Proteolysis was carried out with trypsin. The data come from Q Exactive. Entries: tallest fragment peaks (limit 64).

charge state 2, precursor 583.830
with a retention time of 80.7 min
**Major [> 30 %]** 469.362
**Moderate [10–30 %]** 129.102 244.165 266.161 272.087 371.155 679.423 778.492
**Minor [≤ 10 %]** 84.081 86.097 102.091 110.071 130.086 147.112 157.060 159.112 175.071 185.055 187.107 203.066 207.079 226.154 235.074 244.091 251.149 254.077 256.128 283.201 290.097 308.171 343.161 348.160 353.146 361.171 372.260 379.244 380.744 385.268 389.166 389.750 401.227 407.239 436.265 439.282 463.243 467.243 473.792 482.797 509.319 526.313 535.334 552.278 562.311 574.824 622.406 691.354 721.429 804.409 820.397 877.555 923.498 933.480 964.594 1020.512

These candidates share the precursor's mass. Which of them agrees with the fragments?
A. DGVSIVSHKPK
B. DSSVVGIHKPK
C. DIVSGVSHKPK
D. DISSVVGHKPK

B, i.e. DSSVVGIHKPK. Matched b and y ions stand at 6 for A, 17 for B, 6 for C and 6 for D.

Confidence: high
Labelled peaks:
ion	m/z
y1 +K	147.112
y2 +P	244.165
y3 +K	372.260
y4 +H	509.319
y5 +I	622.406
y6 +G	679.423
y7 +V	778.492
y7^2	389.750
y8 +V	877.555
y8^2	439.282
y9 +S	964.594
y9^2	482.797
y10^2 +S	526.313
b2 +DS	203.066
b3 +S	290.097
b4 +V	389.166
b9	923.498
y1-H2O	129.102
y1-NH3	130.086
y2-H2O	226.154
y9-H2O^2	473.792
b2-H2O	185.055
b3-H2O	272.087
b4-H2O	371.155
a2	175.071
a4	361.171
precursor-H2O^2	574.824
internal GIH	308.171
internal IHK	379.244
internal VGIH	407.239
internal GIHK	436.265
imm K-NH3	84.081
imm L/I	86.097
imm H	110.071